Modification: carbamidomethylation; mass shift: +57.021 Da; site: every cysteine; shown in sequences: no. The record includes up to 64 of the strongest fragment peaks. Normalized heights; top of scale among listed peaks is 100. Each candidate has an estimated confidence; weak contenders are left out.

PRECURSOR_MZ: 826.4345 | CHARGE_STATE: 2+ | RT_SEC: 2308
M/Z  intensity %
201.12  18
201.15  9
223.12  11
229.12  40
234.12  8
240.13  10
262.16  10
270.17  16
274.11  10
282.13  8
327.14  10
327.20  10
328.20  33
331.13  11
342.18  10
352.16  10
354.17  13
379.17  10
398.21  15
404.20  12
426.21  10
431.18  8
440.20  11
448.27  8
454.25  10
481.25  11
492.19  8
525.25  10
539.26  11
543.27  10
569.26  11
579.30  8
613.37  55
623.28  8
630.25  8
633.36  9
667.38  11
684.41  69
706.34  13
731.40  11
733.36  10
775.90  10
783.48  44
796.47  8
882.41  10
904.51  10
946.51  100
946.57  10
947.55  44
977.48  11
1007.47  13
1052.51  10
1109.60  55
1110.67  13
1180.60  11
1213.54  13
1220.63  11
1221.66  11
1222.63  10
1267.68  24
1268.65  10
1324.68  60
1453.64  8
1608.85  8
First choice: DLVGSAYYVAPEVLR
How sure: possible
Also possible: DIVGSAYYVAPEVLR (possible)
The I/L forms fit the peaks equally well.
Precursor neutral mass: 1650.854 Da
Fragment matches (first sequence): y5 = 613.37; y6 +A = 684.41; y7 +V = 783.48; y8 +Y = 946.51; y9 +Y = 1109.60; y10 +A = 1180.60; y11 +S = 1267.68; y12 +G = 1324.68; b2 +DL = 229.12; b6 = 543.27; b7 +Y = 706.34; y6-NH3 = 667.38; b5-H2O = 454.25; b6-H2O = 525.25; a2 = 201.12; int. YY = 327.14; int. GSAY = 379.17

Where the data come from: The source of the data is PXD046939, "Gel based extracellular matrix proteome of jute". Derived from Corchorus olitorius. Enzyme used for proteolysis: trypsin. Measured on TripleTOF 6600.